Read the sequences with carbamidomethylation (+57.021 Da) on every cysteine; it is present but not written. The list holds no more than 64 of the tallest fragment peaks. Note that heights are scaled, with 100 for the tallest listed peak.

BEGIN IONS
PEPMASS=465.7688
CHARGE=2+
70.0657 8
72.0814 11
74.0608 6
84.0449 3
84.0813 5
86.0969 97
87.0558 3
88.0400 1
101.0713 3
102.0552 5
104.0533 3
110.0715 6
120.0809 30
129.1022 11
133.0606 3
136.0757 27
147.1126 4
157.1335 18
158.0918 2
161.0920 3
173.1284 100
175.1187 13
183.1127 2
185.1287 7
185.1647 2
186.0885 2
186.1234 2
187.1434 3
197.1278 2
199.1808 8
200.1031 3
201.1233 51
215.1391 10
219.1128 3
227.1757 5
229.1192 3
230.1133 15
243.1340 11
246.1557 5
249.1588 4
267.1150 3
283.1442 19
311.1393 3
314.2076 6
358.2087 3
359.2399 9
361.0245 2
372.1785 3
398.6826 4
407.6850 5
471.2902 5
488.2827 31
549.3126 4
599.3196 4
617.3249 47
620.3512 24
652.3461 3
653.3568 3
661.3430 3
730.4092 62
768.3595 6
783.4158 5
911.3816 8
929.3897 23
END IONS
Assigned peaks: 84.04 immonium E-H2O | 86.10 immonium L/I | 102.06 immonium E | 157.13 internal-IA-CO | 158.09 y1-NH3 | 173.13 a2 | 175.12 y1 | 183.11 b2-H2O | 185.13 internal-IA | 199.18 internal-LL-CO | 201.12 b2 | 215.14 internal-LE-CO | 227.18 internal-LL | 243.13 internal-LE | 246.16 y2 | 314.21 b3 | 359.24 y3 | 372.18 internal-LEE | 488.28 y4 | 599.32 y5-H2O | 617.32 y5 | 730.41 y6
Leading candidate: SLLEEIAR (prob. 90%)
Modifications: none; Monoisotopic mass: 929.5182 Da; Error: +5.2 ppm; Matched intensity: 63%; Bonds covered: 6 of 7; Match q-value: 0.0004; Neutral mass: 929.523 Da

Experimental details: The sample was taken from Arabidopsis thaliana. Sample conditions: strain: Col-0; material: root; treatment: biotin 150 µM, 1 h; extract: streptavidin pull-down of biotinylated proteins. For digestion, trypsin was used. Instrument | Q Exactive HF. These are deconvoluted peaks, so an ion of higher charge, the precursor included, can appear at its 1+ m/z.